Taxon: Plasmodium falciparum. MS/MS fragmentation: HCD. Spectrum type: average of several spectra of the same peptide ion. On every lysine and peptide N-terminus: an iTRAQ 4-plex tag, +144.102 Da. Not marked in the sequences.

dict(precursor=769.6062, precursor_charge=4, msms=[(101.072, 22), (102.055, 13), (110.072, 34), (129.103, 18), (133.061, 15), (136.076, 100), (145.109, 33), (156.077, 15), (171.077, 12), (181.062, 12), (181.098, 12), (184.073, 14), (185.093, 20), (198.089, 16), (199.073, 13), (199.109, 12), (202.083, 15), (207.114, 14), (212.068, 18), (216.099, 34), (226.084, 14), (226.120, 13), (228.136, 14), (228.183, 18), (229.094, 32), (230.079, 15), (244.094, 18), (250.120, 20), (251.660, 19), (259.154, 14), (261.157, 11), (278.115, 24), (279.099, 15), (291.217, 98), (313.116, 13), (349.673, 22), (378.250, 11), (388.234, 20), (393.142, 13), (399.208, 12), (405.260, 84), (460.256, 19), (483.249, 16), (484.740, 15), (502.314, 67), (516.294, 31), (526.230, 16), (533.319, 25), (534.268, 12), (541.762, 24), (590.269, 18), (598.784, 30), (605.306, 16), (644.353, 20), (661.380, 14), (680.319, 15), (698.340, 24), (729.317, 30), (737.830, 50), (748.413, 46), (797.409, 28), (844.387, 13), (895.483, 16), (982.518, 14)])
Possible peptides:
  NSHTNVGNNNYDVNYDQSFSQQNK (0.99)
Modifications: only the fixed ones
Calculated monoisotopic mass: 3074.3958 Da
Matched intensity: 69%
Order not shown by the fragments: S2-H3, T4-N5, G7-N8, V13-N14, Y15-Q17
Assigned peaks: {"291.217": "y1", "405.260": "y2", "533.319": "y3", "661.380": "y4", "748.413": "y5", "895.483": "y6", "982.518": "y7", "259.154": "b1", "483.249": "b3", "698.340": "b5", "349.673": "b5++", "797.409": "b6", "399.208": "b6++", "484.740": "b8++", "541.762": "b9++", "598.784": "b10++", "680.319": "b11++", "737.830": "b12++", "844.387": "b14++", "388.234": "y2-NH3", "516.294": "y3-NH3", "644.353": "y4-NH3", "590.269": "b10-NH3++", "729.317": "b12-NH3++", "198.089": "int TN-H2O", "216.099": "int TN", "229.094": "int NN", "244.094": "int DQ", "250.120": "int NY-CO", "278.115": "int NY", "279.099": "int YD", "393.142": "int NYD", "101.072": "imm. Q", "110.072": "imm. H", "136.076": "imm. Y", "145.109": "cleaved tag"}